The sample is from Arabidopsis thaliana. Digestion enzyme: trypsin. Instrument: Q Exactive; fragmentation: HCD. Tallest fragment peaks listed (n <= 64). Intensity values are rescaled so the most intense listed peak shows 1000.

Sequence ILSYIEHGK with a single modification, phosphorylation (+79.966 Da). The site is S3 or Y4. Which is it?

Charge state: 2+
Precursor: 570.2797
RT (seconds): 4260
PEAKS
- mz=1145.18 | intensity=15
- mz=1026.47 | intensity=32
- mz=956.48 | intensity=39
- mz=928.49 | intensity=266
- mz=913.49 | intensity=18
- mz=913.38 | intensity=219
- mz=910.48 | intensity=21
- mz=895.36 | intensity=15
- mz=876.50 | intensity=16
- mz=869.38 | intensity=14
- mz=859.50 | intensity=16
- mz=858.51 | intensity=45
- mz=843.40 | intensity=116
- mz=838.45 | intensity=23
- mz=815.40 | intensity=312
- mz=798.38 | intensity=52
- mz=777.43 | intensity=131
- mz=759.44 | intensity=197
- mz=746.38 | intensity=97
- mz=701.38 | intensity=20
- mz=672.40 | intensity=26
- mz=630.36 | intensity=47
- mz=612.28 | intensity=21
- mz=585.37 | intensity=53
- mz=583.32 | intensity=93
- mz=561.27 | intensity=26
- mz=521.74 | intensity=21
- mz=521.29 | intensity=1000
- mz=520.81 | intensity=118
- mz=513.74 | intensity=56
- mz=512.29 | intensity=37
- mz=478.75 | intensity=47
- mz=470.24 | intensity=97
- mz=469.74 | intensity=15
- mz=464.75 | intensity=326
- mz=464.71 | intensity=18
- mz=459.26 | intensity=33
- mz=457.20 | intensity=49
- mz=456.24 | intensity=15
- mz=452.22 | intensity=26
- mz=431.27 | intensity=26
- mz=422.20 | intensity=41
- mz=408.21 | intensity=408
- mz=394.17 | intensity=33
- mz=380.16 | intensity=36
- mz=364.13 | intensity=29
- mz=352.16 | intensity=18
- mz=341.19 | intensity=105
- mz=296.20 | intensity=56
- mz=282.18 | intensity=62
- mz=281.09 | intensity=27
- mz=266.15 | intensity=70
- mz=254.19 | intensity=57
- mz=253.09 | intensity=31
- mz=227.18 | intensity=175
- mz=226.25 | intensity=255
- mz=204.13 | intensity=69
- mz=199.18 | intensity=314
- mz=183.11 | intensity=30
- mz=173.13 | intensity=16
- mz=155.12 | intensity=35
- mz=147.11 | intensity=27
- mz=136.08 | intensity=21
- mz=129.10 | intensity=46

Evidence: b3 at 394.17 and y6 at 746.38. Fits S3. Does not fit Y4. The site turns out to be S3: ILS(ph)YIEHGK.

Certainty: 0.99
Explained peaks: 129.10 -> y1-18 | 136.08 -> imm(Y) | 147.11 -> y1 | 199.18 -> a2 | 204.13 -> y2 | 227.18 -> b2 | 253.09 -> LS(ph)-28 internal | 281.09 -> LS(ph) internal | 296.20 -> b3-98 | 341.19 -> y3 | 394.17 -> b3 | 408.21 -> y7-98^2 | 452.22 -> y4-18 | 457.20 -> y7^2 | 459.26 -> b4-98 | 464.75 -> y8-98^2 | 470.24 -> y4 | 513.74 -> y8^2 | 521.29 -> precursor-98^2 | 561.27 -> precursor-18^2 | 583.32 -> y5 | 701.38 -> b6-98 | 746.38 -> y6 | 815.40 -> y7-98 | 838.45 -> b7-98 | 895.36 -> y7-18 | 913.38 -> y7 | 928.49 -> y8-98 | 1026.47 -> y8